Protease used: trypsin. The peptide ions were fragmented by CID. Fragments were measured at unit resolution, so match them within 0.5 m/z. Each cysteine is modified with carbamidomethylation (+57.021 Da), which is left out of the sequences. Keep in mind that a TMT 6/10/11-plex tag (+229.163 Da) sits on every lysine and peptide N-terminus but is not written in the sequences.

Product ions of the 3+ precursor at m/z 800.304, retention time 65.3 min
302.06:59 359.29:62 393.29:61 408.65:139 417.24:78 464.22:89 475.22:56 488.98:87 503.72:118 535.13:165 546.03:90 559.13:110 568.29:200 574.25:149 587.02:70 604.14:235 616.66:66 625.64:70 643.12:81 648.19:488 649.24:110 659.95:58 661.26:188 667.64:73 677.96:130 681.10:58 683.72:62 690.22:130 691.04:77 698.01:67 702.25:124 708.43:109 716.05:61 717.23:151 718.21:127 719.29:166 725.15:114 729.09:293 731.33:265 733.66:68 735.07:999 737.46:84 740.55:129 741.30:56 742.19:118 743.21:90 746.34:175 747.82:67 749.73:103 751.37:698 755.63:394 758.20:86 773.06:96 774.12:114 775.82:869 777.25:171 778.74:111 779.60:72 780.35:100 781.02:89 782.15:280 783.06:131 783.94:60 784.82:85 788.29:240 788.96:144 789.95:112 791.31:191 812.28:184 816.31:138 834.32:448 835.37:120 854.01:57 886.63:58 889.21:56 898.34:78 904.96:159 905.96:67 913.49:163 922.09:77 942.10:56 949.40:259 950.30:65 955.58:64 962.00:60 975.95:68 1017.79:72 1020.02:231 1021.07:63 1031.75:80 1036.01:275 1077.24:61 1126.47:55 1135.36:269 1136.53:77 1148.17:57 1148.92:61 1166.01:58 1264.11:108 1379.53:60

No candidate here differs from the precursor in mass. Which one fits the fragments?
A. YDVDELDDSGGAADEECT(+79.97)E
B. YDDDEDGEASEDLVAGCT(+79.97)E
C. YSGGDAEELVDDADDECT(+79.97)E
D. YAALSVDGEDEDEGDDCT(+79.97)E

Final answer: D, YAALSVDGEDEDEGDDCT(+79.97)E. The b and y ion matches total 2 for A, 4 for B, 5 for C and 17 for D.

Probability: 99%
Peaks accounted for: 464.22 [b2]; 488.98 [y3]; 535.13 [b3]; 559.13 [b9-H2O^2+]; 568.29 [b9^2+]; 604.14 [y4]; 616.66 [b10-H2O^2+]; 625.64 [b10^2+]; 648.19 [b4]; 649.24 [b4 M+1]; 677.96 [y6-H3PO4]; 690.22 [b11^2+]; 717.23 [b5-H2O]; 735.07 [b5]; 747.82 [b12^2+]; 775.82 [y6]; 812.28 [b13^2+]; 816.31 [b6-H2O]; 834.32 [b6]; 835.37 [b6 M+1]; 889.21 [b15-H2O^2+]; 898.34 [b15^2+]; 904.96 [y7]; 905.96 [y7 M+1]; 922.09 [y8-H3PO4]; 949.40 [b7]; 950.30 [b7 M+1]; 1020.02 [y8]; 1021.07 [y8 M+1]; 1036.01 [b17^2+]; 1077.24 [b18-H3PO4^2+]; 1126.47 [b18^2+]; 1135.36 [b9]; 1136.53 [b9 M+1]; 1264.11 [y10]; 1379.53 [b11]